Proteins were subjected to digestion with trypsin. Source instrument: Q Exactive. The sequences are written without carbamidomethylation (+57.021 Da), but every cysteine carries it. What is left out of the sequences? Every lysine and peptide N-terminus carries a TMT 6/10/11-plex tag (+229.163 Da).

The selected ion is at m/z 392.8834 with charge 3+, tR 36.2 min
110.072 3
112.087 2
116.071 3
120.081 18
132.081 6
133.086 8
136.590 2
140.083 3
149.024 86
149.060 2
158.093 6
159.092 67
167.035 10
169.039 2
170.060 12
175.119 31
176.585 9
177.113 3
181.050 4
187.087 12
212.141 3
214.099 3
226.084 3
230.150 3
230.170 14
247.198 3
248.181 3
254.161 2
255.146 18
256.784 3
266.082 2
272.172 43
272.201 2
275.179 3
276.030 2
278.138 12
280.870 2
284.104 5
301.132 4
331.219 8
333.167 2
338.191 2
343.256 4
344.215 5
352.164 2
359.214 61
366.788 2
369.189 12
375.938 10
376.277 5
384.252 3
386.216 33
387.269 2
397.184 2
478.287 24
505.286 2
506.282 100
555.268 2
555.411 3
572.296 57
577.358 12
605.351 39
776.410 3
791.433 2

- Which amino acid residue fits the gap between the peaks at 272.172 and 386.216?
  Spacing 114.044 -> asparagine (N), residue mass 114.043.

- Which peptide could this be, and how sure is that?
  EFVWNPR [99%]

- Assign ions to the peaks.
  175.119: y1; 272.172: y2; 136.590: y2(2+); 386.216: y3; 572.296: y4; 359.214: b1; 506.282: b2; 605.351: b3; 791.433: b4; 158.093: y1-NH3; 254.161: y2-H2O; 255.146: y2-NH3; 369.189: y3-NH3; 555.268: y4-NH3; 278.138: y4-NH3(2+); 331.219: a1; 478.287: a2; 577.358: a3; 301.132: internal WN; 112.087: imm R-NH3; 120.081: imm F; 159.092: imm W; 230.170: cleaved tag

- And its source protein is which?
  Sodium/potassium-transporting ATPase subunit beta-2 (Atp1b2, P14231), residues 19 to 25.

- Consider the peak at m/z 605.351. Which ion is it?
  m/z 605.351 is identified as b3, representing the first 3 residues (EFV), charge 1+.

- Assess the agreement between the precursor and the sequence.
  From the calculated m/z, 392.8836, an error of -0.6 ppm follows.

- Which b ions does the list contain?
  b1, b2, b3 and b4.